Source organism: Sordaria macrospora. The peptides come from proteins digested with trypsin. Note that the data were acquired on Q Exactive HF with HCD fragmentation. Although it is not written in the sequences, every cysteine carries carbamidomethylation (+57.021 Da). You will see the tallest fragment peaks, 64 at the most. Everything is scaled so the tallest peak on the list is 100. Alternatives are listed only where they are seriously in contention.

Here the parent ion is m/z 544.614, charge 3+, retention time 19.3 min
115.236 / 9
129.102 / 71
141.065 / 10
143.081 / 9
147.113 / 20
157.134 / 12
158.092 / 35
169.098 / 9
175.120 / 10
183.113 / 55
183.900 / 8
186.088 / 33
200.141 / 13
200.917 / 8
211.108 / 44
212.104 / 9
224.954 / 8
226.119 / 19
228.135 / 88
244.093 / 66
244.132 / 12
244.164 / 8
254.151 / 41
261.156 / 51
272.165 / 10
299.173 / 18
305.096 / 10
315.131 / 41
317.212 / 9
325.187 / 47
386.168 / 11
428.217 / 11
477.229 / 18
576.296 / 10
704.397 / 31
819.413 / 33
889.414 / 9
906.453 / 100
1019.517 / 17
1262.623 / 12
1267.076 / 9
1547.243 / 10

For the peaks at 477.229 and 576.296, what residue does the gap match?
A difference of 99.067 is observed; it matches valine (V), residue mass 99.068.

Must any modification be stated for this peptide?
No, there is none to report.

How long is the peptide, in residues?
Its length is 16 residues.

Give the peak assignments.
y1 +K (147.11), y2 +N (261.16), y4 +SE (477.23), y5 +V (576.30), y6 +K (704.40), y7 +D (819.41), y8 +S (906.45), y9 +I (1019.52), y12 +GDA (1262.62), b2 +LN (228.14), b3 +A (299.17), y1-H2O (129.10), y2-NH3 (244.13), y8-NH3 (889.41), b2-NH3 (211.11), a2 (200.14), internal-AA (143.08), internal-NA-CO (158.09), internal-NA (186.09), internal-EN (244.09), internal-AAGD (315.13)

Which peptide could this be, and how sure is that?
LNAAGDAISDKVSENK (secure, 99%)